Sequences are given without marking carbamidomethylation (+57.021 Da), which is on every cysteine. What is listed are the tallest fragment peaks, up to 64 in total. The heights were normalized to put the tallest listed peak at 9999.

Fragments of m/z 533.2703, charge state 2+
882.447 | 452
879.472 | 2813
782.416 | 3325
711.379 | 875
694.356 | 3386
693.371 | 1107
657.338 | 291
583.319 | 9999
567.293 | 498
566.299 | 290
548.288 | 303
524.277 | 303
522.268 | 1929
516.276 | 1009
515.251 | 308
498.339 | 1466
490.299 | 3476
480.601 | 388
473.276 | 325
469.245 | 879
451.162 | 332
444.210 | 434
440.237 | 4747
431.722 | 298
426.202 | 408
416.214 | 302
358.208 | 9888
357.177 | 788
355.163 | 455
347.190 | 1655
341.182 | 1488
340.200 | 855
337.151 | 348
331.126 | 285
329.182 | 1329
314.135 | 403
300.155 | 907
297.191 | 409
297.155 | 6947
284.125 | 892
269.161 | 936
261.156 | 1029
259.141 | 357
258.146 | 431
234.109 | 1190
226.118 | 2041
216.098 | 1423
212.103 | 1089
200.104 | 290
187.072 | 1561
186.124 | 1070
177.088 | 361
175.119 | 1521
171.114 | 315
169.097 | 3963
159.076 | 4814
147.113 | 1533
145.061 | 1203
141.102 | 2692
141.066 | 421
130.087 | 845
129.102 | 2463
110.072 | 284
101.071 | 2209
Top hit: DAPAQPQPNK
ID confidence: confident, 99%
Mods: none; Theoretical neutral mass: 1064.5251 Da; Precursor mass error: +0.9 ppm; Matched intensity: 73%; Bonds covered: 7 of 9; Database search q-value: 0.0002
Fragment matches: immonium Q at 101.07 | y1-H2O at 129.10 | y1-NH3 at 130.09 | int AP-CO at 141.10 | y1 at 147.11 | a2 at 159.08 | int AP at 169.10 | b2 at 187.07 | int AQ at 200.10 | int PN at 212.10 | int QP at 226.12 | y2 at 261.16 | b3 at 284.13 | int PAQ at 297.16 | b4-H2O at 337.15 | y3-H2O at 340.20 | y3-NH3 at 341.18 | b4 at 355.16 | y3 at 358.21 | y8-NH3(2+) at 431.72 | y8(2+) at 440.24 | y4-NH3 at 469.25 | int PAQPQ at 522.27 | y5-NH3 at 566.30 | y5 at 583.32 | y6-NH3 at 694.36 | y6 at 711.38 | y7 at 782.42 | y8 at 879.47

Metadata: The digestion used trypsin. The spectra were recorded on Q Exactive.